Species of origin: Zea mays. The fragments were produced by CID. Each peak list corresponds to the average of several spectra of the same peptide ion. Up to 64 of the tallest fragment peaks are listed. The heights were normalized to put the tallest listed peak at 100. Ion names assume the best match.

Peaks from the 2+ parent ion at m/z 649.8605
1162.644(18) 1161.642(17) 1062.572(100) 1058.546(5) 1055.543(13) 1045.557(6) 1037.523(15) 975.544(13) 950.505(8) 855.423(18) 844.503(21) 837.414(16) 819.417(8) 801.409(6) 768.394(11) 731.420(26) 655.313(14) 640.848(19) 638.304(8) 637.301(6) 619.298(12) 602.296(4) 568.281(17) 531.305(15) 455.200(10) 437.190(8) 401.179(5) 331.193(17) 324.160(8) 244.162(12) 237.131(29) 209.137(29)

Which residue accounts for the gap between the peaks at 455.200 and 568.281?
With a residue mass of 113.084, leucine or isoleucine (L/I) matches the gap of 113.081.

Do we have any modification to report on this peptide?
No modifications to list.

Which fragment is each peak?
244.162 is y_2 | 331.193 is y_3 | 531.305 is y_5 | 731.420 is y_7 | 844.503 is y_8 | 975.544 is y_9 | 1062.572 is y_10 | 1161.642 is y_11 | 237.131 is b_2 | 324.160 is b_3 | 455.200 is b_4 | 568.281 is b_5 | 655.313 is b_6 | 768.394 is b_7 | 855.423 is b_8 | 1055.543 is b_10 | 1045.557 is y_10-NH3 | 437.190 is b_4-H2O | 637.301 is b_6-H2O | 837.414 is b_8-H2O | 950.505 is b_9-H2O | 1037.523 is b_10-H2O | 209.137 is a_2 | 640.848 is prec-H2O^2+ | 1162.644 is y_11 isotope

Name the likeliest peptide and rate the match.
HVSMISISLSPK (prob. 0.99)

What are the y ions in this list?
y2, y3, y5, y7, y8, y9, y10 and y11.

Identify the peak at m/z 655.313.
The signal at m/z 655.313 corresponds to b_6, namely the first 6 residues (HVSMIS), charge 1+.

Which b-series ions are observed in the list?
b2, b3, b4, b5, b6, b7, b8 and b10.

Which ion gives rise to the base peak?
At m/z 1062.572: y_10, corresponding to the last 10 residues (SMISISLSPK), charge 1+.